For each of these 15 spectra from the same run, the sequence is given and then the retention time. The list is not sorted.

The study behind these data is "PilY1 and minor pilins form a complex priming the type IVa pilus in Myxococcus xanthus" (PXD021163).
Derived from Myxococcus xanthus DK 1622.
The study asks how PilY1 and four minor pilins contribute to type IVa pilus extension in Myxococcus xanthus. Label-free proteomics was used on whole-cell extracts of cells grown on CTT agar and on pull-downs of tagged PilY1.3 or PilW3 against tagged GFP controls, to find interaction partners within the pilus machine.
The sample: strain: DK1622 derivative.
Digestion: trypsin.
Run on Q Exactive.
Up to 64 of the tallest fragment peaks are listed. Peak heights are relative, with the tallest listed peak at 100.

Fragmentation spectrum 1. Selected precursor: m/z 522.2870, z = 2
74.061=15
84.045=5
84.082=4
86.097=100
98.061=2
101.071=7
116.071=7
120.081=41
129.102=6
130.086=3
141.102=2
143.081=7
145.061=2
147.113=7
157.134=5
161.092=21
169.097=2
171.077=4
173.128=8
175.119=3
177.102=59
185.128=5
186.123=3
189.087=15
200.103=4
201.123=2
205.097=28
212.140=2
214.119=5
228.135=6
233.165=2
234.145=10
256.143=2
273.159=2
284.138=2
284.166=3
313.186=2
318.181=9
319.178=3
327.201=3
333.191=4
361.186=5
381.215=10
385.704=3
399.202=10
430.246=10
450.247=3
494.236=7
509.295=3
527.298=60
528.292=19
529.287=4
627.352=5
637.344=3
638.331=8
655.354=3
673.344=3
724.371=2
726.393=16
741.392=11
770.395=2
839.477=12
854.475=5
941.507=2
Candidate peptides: {"GFLAQPPWK": "99%"}
Assignments: imm Q-NH3 at 84.05, imm K-NH3 at 84.08, imm L/I at 86.10, imm Q at 101.07, imm F at 120.08, y1-H2O at 129.10, y1-NH3 at 130.09, y1 at 147.11, int. LA-CO at 157.13, a2 at 177.10, int. LA at 185.13, int. AQ at 200.10, b2 at 205.10, int. PW-CO at 256.14, int. PW at 284.14, int. LAQ at 313.19, b3 at 318.18, y2 at 333.19, y3 at 430.25, y4 at 527.30, y5-NH3 at 638.33, y5 at 655.35, y6 at 726.39, y7 at 839.48
Elution time: 41.4 minutes

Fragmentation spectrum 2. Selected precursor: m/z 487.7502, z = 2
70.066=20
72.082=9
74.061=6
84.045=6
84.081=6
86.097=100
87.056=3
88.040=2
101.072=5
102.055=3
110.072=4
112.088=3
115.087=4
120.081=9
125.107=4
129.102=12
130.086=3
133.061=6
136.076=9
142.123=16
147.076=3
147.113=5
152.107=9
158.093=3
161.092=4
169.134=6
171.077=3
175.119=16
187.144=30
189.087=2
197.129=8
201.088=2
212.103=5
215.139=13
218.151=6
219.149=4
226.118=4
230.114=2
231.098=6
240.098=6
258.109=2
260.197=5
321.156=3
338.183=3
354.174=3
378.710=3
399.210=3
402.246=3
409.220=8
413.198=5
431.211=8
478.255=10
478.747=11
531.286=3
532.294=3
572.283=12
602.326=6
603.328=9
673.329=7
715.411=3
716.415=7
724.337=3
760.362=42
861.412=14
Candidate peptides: {"LTSTYAYR": "99%"}
Assignments: imm T at 74.06, imm L/I at 86.10, imm R-NH3 at 112.09, imm Y at 136.08, y1-NH3 at 158.09, int. TS-CO at 161.09, int. TS-H2O at 171.08, y1 at 175.12, a2 at 187.14, int. TS at 189.09, b2-H2O at 197.13, b2 at 215.14, y2-NH3 at 321.16, y2 at 338.18, y3 at 409.22, y7^2+ at 431.21, precursor-H2O^2+ at 478.75, y4 at 572.28, y5 at 673.33, y6 at 760.36, y7 at 861.41
Elution time: 13.6 minutes

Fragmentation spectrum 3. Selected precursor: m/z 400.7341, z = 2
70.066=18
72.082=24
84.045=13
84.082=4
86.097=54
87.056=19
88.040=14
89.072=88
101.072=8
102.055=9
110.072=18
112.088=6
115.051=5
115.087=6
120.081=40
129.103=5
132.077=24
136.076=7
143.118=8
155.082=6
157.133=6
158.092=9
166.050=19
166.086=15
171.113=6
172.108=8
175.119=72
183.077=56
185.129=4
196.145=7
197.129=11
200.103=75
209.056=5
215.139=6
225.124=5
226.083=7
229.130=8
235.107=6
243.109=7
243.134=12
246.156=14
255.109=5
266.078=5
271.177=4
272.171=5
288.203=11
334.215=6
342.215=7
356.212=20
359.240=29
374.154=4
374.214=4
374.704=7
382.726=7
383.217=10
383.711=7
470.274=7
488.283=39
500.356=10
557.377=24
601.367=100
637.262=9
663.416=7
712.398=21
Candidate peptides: {"AQLELAR": "99%"}
Assignments: imm E-H2O at 84.05, imm L/I at 86.10, imm Q at 101.07, imm E at 102.06, imm R-NH3 at 112.09, int. LA-CO at 157.13, y1-NH3 at 158.09, a2 at 172.11, y1 at 175.12, b2-NH3 at 183.08, int. LA at 185.13, b2 at 200.10, int. LE-CO at 215.14, int. LE-H2O at 225.12, y2-NH3 at 229.13, int. LE at 243.13, y2 at 246.16, y3-NH3 at 342.22, y6-H2O^2+ at 356.21, y3 at 359.24, y4-H2O at 470.27, y4 at 488.28, y5 at 601.37, y6-NH3 at 712.40
Elution time: 18.1 minutes

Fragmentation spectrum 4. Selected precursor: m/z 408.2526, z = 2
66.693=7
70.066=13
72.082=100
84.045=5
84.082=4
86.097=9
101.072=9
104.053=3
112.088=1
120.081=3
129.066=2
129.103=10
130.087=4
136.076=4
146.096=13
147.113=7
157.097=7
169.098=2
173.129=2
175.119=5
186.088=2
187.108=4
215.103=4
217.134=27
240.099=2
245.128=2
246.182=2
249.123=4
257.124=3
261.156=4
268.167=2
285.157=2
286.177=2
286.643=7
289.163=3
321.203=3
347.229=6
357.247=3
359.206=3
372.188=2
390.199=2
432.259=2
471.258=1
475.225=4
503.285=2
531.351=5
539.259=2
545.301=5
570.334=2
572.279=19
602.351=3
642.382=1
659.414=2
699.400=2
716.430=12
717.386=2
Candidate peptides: {"VGQAITVK": "99%"}
Assignments: imm V at 72.08, imm Q-NH3 at 84.05, imm K-NH3 at 84.08, imm L/I at 86.10, imm Q at 101.07, a2 at 129.10, y1-NH3 at 130.09, y1 at 147.11, b2 at 157.10, int. GQ at 186.09, y2 at 246.18, int. GQA at 257.12, int. AIT-H2O at 268.17, b3 at 285.16, int. AIT at 286.18, y6-H2O^2+ at 321.20, y3 at 347.23, y5 at 531.35, y6-NH3 at 642.38, y6 at 659.41, y7-NH3 at 699.40, y7 at 716.43
Further peaks fit a co-eluting peptide: VDVIEGGK, 2+, precursor 408.73. Ions: b2 at 215.10, y3 at 261.16, y4 at 390.20, y5 at 503.29, y6 at 602.35
Elution time: 12.5 minutes

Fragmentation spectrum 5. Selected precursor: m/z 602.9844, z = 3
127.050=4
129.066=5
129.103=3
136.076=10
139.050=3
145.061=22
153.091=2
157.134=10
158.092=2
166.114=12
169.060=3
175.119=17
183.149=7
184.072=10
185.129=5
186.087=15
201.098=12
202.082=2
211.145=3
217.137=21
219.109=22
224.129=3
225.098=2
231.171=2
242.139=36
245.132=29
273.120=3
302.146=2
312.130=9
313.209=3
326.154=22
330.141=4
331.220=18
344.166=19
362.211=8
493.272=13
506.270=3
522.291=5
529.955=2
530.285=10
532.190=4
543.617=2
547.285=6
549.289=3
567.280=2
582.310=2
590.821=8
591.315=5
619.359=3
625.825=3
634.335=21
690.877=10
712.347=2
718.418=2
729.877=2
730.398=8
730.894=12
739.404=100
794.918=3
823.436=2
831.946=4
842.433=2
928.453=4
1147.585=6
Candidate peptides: {"GSGQPLSHAIVWQDRR": "99%"}
Assignments: b2-H2O at 127.05, b2 at 145.06, int. AI-CO at 157.13, y1-NH3 at 158.09, y2^2+ at 166.11, y1 at 175.12, int. PL-CO at 183.15, b3-H2O at 184.07, int. AI at 185.13, int. GQ at 186.09, b3 at 202.08, int. PL at 211.15, int. SH at 225.10, int. SGQ at 273.12, a4 at 302.15, b4-H2O at 312.13, y2-H2O at 313.21, b4 at 330.14, y2 at 331.22, int. PLSHA at 506.27, y8^2+ at 522.29, y9-NH3^2+ at 582.31, y9^2+ at 590.82, int. PLSHAI at 619.36, y10-NH3^2+ at 625.83, y10^2+ at 634.34, y11^2+ at 690.88, y12-H2O^2+ at 730.40, y12-NH3^2+ at 730.89, y12^2+ at 739.40, y13-NH3^2+ at 794.92, y14-NH3^2+ at 823.44, y14^2+ at 831.95, y6-NH3 at 842.43
Elution time: 24.8 minutes

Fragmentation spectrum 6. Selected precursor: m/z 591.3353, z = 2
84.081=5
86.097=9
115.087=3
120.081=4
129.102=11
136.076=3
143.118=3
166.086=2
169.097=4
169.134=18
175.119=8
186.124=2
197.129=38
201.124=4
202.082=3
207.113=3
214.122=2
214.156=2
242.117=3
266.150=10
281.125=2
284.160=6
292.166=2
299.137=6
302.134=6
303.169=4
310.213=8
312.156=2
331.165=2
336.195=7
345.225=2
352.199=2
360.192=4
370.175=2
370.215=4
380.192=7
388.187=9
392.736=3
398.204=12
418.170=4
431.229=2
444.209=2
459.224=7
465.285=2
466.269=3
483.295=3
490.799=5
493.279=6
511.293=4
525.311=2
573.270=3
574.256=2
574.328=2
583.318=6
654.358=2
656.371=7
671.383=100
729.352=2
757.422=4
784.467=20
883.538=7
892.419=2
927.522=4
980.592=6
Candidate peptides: {"GGSPVIPQTAVR": "99%"}
Assignments: imm L/I at 86.10, int. PV-CO at 169.13, y1 at 175.12, int. PV at 197.13, b3 at 202.08, int. SPV-H2O at 266.15, b4-H2O at 281.13, int. SPV at 284.16, b4 at 299.14, int. PVI at 310.21, y6^2+ at 336.20, y3 at 345.23, b5-H2O at 380.19, y7^2+ at 392.74, b5 at 398.20, a6 at 483.30, y9^2+ at 490.80, b6-H2O at 493.28, b6 at 511.29, y10-H2O^2+ at 525.31, y5 at 574.33, y6-NH3 at 654.36, y6 at 671.38, y7 at 784.47, y8 at 883.54, y9 at 980.59
Elution time: 23.3 minutes

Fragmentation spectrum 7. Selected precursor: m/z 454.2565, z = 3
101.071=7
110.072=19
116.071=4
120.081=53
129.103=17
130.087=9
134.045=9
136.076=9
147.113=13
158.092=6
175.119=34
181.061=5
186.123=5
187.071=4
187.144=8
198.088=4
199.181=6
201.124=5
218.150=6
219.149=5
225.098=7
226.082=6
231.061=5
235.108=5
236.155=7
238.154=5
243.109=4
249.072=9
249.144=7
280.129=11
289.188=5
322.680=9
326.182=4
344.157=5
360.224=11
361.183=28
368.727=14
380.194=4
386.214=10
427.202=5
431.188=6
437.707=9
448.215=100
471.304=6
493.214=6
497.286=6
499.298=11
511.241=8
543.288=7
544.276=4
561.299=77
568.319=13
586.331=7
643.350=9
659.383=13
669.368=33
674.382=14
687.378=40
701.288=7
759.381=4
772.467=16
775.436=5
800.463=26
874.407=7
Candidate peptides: {"GRATISTLLSGER": "99%"}
Assignments: y1-NH3 at 158.09, y1 at 175.12, int. GE at 187.07, int. IS at 201.12, y3-NH3 at 344.16, y3 at 361.18, b4 at 386.21, y4-NH3 at 431.19, y4 at 448.22, a5 at 471.30, b5 at 499.30, y5-H2O at 543.29, y5-NH3 at 544.28, y5 at 561.30, b6-H2O at 568.32, b6 at 586.33, a7 at 659.38, b7-H2O at 669.37, y6 at 674.38, b7 at 687.38, a8 at 772.47, y7 at 775.44, b8 at 800.46
Further peaks fit a co-eluting peptide: QNVFDDFHAAAK, 3+, precursor 454.89. Ions: y1 at 147.11, y2 at 218.15, b2 at 243.11, y3 at 289.19, y4 at 360.22, y5 at 497.29, y7 at 759.38, y8 at 874.41
Elution time: 30.4 minutes

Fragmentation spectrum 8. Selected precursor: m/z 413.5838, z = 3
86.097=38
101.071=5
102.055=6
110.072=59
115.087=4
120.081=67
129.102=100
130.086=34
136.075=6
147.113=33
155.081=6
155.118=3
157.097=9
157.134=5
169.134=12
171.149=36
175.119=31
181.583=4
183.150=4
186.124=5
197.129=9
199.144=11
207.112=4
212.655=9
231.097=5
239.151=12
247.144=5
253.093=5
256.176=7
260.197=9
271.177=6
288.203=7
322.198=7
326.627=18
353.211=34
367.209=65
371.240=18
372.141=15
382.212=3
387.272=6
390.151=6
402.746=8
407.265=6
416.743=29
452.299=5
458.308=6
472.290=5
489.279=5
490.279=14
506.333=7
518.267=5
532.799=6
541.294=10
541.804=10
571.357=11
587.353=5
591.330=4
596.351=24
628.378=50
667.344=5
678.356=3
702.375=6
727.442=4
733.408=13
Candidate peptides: {"VRPVSGHVFLK": "99%"}
Assignments: imm L/I at 86.10, imm H at 110.07, b2-NH3^2+ at 120.08, y1-H2O at 129.10, y1-NH3 at 130.09, y1 at 147.11, int. PV-CO at 169.13, int. PV at 197.13, b2-NH3 at 239.15, int. VF at 247.14, b2 at 256.18, y2 at 260.20, y5^2+ at 322.20, b7^2+ at 367.21, y3 at 407.27, b8^2+ at 416.74, b4 at 452.30, b9^2+ at 490.28, y4 at 506.33, b6 at 596.35, b7 at 733.41
Elution time: 16.9 minutes

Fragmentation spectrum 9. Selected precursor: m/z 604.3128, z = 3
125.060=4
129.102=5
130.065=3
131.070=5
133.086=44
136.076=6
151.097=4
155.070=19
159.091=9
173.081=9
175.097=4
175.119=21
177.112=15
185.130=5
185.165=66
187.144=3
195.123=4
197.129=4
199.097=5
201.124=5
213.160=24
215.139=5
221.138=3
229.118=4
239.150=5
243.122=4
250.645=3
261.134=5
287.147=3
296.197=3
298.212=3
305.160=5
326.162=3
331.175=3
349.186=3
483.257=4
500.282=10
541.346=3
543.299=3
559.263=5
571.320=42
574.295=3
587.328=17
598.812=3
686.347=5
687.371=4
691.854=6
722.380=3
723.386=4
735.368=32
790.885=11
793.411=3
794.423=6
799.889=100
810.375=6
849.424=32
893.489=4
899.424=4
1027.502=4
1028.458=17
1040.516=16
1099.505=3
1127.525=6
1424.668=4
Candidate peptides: {"IVESWRPAWDAPVER": "99%"}
Assignments: imm W at 159.09, y1 at 175.12, a2 at 185.17, int. PV at 197.13, int. VE-CO at 201.12, b2 at 213.16, int. VE at 229.12, y4^2+ at 250.65, y4-NH3 at 483.26, y4 at 500.28, int. ESWR at 559.26, y5 at 571.32, y10^2+ at 598.81, y6 at 686.35, y11^2+ at 691.85, y12^2+ at 735.37, y13-H2O^2+ at 790.89, y13^2+ at 799.89, y14^2+ at 849.42, y9 at 1040.52
Elution time: 38.7 minutes

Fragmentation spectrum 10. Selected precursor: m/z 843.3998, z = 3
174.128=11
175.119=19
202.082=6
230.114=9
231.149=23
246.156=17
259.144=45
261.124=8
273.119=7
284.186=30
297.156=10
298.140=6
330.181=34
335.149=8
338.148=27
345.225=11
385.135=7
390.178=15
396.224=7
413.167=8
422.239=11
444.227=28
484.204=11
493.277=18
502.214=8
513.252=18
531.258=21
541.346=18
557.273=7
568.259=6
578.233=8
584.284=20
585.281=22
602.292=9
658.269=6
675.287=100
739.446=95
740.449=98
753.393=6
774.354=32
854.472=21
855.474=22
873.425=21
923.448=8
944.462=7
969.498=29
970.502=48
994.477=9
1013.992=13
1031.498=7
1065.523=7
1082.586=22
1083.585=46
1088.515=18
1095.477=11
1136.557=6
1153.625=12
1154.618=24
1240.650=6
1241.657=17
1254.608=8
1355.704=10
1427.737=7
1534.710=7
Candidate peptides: {"ESVDAPPLNAPYWGSAVVPGGEC[Carbamidomethyl]R": "99%"}
Assignments: y1 at 175.12, b3-H2O at 298.14, y2 at 335.15, y6^2+ at 338.15, int. PLNA at 396.22, b4-H2O at 413.17, int. PPLN at 422.24, b5-H2O at 484.20, int. PPLNA at 493.28, b5 at 502.21, y5 at 578.23, y6 at 675.29, y7 at 774.35, y8 at 873.43, b9 at 923.45, y9 at 944.46, b10 at 994.48, y19^2+ at 1013.99, y10 at 1031.50, y11 at 1088.52, b12 at 1254.61, y14 at 1534.71
Elution time: 50.9 minutes

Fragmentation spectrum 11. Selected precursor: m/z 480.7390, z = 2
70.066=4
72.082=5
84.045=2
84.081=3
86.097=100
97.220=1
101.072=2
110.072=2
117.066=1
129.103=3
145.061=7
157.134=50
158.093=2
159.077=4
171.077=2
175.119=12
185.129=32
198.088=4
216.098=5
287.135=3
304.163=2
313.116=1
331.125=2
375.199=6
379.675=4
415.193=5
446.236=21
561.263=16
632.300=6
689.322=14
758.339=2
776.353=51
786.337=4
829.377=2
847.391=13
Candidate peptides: {"LASGADAAER": "99%"}
Assignments: imm E-H2O at 84.05, imm L/I at 86.10, int. SG-CO at 117.07, int. SG at 145.06, a2 at 157.13, y1-NH3 at 158.09, int. AS at 159.08, y1 at 175.12, b2 at 185.13, int. ASG-H2O at 198.09, int. ASG at 216.10, y2-NH3 at 287.14, y2 at 304.16, int. SGAD at 331.13, y3 at 375.20, y8-H2O^2+ at 379.68, y9-H2O^2+ at 415.19, y4 at 446.24, y5 at 561.26, y6 at 632.30, y7 at 689.32, y8-H2O at 758.34, y8 at 776.35, y9-H2O at 829.38, y9 at 847.39
Elution time: 6.0 minutes

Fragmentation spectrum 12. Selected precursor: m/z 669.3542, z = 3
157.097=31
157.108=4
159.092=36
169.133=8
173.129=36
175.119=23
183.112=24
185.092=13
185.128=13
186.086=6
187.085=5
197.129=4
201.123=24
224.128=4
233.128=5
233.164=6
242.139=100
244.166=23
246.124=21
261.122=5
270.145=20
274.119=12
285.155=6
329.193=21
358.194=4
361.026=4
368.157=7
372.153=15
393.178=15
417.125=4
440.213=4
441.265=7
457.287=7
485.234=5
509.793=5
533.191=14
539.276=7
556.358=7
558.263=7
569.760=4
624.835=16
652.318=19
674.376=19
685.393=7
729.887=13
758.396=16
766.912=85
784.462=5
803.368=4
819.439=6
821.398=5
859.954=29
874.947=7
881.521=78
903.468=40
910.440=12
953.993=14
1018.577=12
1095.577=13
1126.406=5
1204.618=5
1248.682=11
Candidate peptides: {"VTSWGQVTEHPVEVKPGR": "99%"}
Assignments: y1-H2O at 157.11, imm W at 159.09, int. PV-CO at 169.13, a2 at 173.13, y1 at 175.12, b2-H2O at 183.11, int. GQ at 186.09, int. PV at 197.13, b2 at 201.12, int. SW-CO at 246.12, b3-H2O at 270.15, int. SW at 274.12, int. GQV at 285.16, y3 at 329.19, int. TEH at 368.16, y8^2+ at 441.27, y4 at 457.29, y9^2+ at 509.79, y5 at 556.36, y11^2+ at 624.84, b12-H2O^2+ at 652.32, y12^2+ at 674.38, y6 at 685.39, y13-NH3^2+ at 729.89, y14^2+ at 766.91, y7 at 784.46, y15^2+ at 859.95, y8 at 881.52, y16^2+ at 903.47, y17^2+ at 953.99, y9 at 1018.58, y11 at 1248.68
Elution time: 24.7 minutes

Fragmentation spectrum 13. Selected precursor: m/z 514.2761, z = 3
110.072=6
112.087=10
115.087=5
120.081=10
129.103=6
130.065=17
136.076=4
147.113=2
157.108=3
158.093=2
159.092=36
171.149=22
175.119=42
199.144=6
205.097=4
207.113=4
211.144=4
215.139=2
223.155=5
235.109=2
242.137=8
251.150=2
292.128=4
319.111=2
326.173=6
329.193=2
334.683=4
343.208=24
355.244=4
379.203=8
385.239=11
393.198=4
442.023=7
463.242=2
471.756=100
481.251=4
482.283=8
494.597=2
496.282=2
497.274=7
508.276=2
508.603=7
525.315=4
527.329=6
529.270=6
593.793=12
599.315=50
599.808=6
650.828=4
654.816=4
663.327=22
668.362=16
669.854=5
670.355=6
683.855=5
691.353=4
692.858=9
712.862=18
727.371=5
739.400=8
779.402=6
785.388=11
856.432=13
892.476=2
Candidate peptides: {"VVREDWAWRPAR": "99%"}
Assignments: imm R-NH3 at 112.09, y1-H2O at 157.11, y1-NH3 at 158.09, imm W at 159.09, a2 at 171.15, y1 at 175.12, b2 at 199.14, y5-NH3^2+ at 334.68, y3 at 343.21, b3 at 355.24, b6^2+ at 393.20, y7-NH3^2+ at 463.24, y7^2+ at 471.76, y11^3+ at 481.25, y4-NH3 at 482.28, precursor-H2O^3+ at 508.28, precursor-NH3^3+ at 508.60, y8^2+ at 529.27, y9^2+ at 593.79, b5 at 599.32, b9^2+ at 599.81, y10-NH3^2+ at 663.33, y5-NH3 at 668.36, b11^2+ at 683.86, y11-NH3^2+ at 712.86, y6-NH3 at 739.40, b6 at 785.39, b7 at 856.43
Elution time: 24.9 minutes

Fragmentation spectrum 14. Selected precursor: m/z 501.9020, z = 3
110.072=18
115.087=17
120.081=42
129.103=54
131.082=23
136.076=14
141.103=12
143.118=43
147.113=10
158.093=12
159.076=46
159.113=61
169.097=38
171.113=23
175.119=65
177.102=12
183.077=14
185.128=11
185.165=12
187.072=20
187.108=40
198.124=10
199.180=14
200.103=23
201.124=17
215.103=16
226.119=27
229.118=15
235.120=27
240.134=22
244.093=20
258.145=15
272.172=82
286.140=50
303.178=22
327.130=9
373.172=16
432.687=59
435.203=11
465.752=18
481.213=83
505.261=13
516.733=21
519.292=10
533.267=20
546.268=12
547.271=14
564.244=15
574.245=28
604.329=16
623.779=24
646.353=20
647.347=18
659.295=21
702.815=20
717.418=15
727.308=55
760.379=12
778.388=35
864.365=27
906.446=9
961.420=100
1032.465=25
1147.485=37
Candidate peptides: {"VSAVDAPHYEMER": "99%"}
Assignments: imm H at 110.07, int. SA-CO at 131.08, imm Y at 136.08, int. AV-CO at 143.12, y1-NH3 at 158.09, int. SA at 159.08, a2 at 159.11, b2-H2O at 169.10, int. AV at 171.11, y1 at 175.12, int. DA at 187.07, b2 at 187.11, int. VD at 215.10, int. PH at 235.12, b3-H2O at 240.13, b3 at 258.15, int. AVD at 286.14, int. SAVD at 373.17, y6^2+ at 432.69, y3 at 435.20, y7^2+ at 481.21, y8^2+ at 516.73, y4 at 564.24, y9^2+ at 574.25, y10^2+ at 623.78, y11^2+ at 659.30, y12^2+ at 702.82, y5 at 727.31, y6 at 864.37, y7 at 961.42, y8 at 1032.47, y9 at 1147.49
Elution time: 19.3 minutes

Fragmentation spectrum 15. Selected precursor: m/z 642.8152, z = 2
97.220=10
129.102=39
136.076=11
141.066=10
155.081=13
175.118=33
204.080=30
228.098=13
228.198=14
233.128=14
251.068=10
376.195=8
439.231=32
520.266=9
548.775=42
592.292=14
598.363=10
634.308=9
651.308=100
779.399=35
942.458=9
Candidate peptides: {"TSGPYKPDTYR": "99%"}
Assignments: imm Y at 136.08, int. GP at 155.08, y1 at 175.12, b3-H2O at 228.10, y3 at 439.23, y8^2+ at 520.27, y9^2+ at 548.78, y10^2+ at 592.29, b6 at 634.31, y5 at 651.31, y6 at 779.40, y7 at 942.46
Elution time: 8.8 minutes